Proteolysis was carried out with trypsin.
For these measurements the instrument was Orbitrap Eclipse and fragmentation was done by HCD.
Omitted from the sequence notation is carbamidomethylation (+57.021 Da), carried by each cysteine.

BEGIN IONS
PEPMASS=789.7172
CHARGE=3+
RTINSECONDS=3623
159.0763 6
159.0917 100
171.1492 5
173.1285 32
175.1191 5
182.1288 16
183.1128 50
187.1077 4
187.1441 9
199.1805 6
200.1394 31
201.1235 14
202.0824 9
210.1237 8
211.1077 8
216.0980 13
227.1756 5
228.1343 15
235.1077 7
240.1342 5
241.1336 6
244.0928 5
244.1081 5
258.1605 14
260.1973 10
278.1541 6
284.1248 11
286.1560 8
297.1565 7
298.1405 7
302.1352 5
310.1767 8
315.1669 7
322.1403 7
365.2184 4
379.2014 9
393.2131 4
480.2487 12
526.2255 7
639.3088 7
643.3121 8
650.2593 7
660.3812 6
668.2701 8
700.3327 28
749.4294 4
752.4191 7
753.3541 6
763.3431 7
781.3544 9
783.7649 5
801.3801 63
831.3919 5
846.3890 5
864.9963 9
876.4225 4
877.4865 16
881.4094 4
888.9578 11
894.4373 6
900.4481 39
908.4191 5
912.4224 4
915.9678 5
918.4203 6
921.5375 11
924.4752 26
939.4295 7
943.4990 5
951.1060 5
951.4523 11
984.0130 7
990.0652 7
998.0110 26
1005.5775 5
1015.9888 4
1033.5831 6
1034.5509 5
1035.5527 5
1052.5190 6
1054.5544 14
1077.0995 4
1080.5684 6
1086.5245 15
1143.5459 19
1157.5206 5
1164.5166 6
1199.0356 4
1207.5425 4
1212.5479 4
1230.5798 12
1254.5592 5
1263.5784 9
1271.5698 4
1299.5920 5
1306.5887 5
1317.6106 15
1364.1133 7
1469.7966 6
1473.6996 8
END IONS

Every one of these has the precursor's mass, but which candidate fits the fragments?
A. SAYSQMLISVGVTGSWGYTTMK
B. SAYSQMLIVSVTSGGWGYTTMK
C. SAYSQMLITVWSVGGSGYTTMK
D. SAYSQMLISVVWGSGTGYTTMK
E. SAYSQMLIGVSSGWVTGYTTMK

The answer is E, SAYSQMLIGVSSGWVTGYTTMK.

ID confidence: 99%
Ions assigned:
ion	m/z
immonium W	159.0917
y7+	801.3801
y8+	900.4481
y6+	700.3327
y10+	1143.5459
y12+	1317.6106
y9+	1086.5245
y4+	480.2487
y11+	1230.5798
b9+	951.4523
y3+	379.2014
b7+	781.3544
y5+	643.3121
b6+	668.2701
y14+	1473.6996
b6-H2O+	650.2593
b3+	322.1403
b7-H2O+	763.3431
b2+	159.0763
a7+	753.3541
b8+	894.4373
y2+	278.1541
y17++	915.9678
y12-H2O+	1299.5920
b8-H2O+	876.4225
Probably mixed in: ATEVIYKNTLHCWATIAKQEGTGAFFKGAFSNILR, charge 5, m/z 789.41; its peaks: y1+ 175.1191, b3+ 302.1352, y6+ 749.4294, y8+ 877.4865, y9+ 1005.5775